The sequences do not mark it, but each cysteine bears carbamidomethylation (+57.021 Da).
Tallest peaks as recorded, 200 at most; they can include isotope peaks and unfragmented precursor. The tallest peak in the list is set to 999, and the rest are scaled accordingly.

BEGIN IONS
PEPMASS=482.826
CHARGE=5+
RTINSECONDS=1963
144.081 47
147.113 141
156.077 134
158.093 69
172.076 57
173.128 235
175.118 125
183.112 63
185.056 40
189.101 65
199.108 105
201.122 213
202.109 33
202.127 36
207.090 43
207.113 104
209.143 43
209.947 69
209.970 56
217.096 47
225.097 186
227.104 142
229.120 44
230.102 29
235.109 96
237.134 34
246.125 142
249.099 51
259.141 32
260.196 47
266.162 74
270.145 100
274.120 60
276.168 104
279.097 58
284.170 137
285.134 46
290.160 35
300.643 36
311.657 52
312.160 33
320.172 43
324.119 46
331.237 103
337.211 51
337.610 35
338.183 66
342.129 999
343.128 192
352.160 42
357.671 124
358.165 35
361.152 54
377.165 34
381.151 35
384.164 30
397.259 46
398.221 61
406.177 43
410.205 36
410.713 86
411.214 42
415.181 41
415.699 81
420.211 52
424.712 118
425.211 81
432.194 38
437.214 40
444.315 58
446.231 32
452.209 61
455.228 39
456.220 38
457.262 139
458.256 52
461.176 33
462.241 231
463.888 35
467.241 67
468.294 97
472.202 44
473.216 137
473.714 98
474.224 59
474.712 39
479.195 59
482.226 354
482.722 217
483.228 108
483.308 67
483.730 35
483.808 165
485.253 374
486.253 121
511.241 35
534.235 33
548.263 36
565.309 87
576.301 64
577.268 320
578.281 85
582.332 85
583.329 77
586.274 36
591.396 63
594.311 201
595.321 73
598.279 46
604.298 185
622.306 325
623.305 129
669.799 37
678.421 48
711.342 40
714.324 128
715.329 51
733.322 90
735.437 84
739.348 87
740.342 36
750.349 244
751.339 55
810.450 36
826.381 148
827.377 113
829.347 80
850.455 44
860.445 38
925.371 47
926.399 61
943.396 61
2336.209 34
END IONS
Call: GSFS(-h2o)IQHTYHVDINDHDWTR
Probability: 40%
Close rivals: GS(-h2o)FSIQHTYHVDINDHDWTR (30%); GSFSIQHT(-h2o)YHVDINDHDWTR (5%); GSFSIQHTYHVD(-h2o)INDHDWTR (5%)
The fragments leave the site open.
Protein: Semenogelin-2 (SEMG2, Q02383) | Location: 61-80 | Species: Homo sapiens
Assigned peaks, taking the likeliest candidate: y1-NH3 (158.09), y1 (175.12), y2-NH3 (259.14), b3-H2O (274.12), y2 (276.17), y5^2 (357.67), b4 (361.15), y6-H2O^2 (406.18), y6^2 (415.18), b12^3 (452.21), b5-H2O (456.22), y3 (462.24), y7^2 (472.20), y4 (577.27), y5 (714.32), y5 iso1 (715.33), b7 (739.35), y6 (829.35), y7-H2O (925.37), y7 (943.40)

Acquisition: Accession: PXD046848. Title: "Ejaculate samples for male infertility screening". In terms of species, the sample is from Homo sapiens. Protease for the digest: trypsin. Acquired on Q Exactive HF.